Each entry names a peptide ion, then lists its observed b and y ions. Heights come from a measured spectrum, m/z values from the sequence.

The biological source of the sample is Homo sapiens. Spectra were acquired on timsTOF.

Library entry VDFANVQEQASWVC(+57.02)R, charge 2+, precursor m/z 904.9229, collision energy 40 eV
335.150 59 y2
547.251 95 b5
620.297 100 y4
646.320 55 b6
707.329 42 y5
778.366 26 y6
1035.468 27 y8
1376.638 42 y11

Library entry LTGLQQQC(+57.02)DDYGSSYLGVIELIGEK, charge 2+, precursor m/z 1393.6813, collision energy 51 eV
333.177 100 y3
385.245 41 b4
641.362 34 b6
688.388 86 y6
769.420 49 b7
801.472 48 y7
957.562 62 y9
1070.646 48 y10
1159.505 71 b10

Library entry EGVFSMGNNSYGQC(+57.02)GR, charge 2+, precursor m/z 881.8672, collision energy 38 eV
286.140 100 b3
392.171 75 y3
433.208 59 b4
520.230 19 y4
520.240 19 b5
577.251 25 y5
651.281 47 b6
708.302 38 b7
740.314 29 y6
827.346 30 y7
941.389 17 y8
1112.454 26 y10
1243.494 24 y11
1243.505 24 b12
1330.526 26 y12
1576.663 21 y14

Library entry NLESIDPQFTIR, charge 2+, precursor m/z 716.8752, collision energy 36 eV
228.134 31 b2
357.177 100 b3
389.251 26 y3
444.209 20 b4
536.319 35 y4
557.293 16 b5
664.378 23 y5
672.320 18 b6
761.430 76 y6
876.457 32 y7
989.541 6 y8
1076.573 10 y9
1205.616 18 y10

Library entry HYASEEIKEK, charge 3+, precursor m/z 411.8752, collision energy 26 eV
276.155 25 y2
301.130 59 b2
372.167 14 b3
388.213 36 y6++
404.250 18 y3
431.729 45 y7++
459.199 100 b4
517.334 21 y4
588.241 24 b5
646.377 17 y5
717.284 26 b6
775.420 16 y6
862.452 16 y7
933.489 20 y8

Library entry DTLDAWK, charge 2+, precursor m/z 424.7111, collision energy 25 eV
217.082 26 b2
333.192 20 y2
404.229 17 y3
445.193 22 b4
516.230 8 b5
519.256 100 y4
632.340 41 y5
733.388 15 y6

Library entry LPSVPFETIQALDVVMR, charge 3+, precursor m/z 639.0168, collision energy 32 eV
366.707 100 y6++
397.245 19 b4
405.228 22 y3
619.323 74 y5
732.407 81 y6
770.408 29 b7
803.444 25 y7
871.456 45 b8
931.503 61 y8

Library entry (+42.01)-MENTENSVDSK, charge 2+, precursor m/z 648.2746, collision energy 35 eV
303.101 31 b2
349.172 34 y3
417.144 12 b3
448.240 15 y4
518.192 38 b4
535.272 100 y5
647.234 19 b5
649.315 69 y6
778.358 59 y7
848.309 21 b7
879.405 32 y8
993.448 21 y9
1122.491 17 y10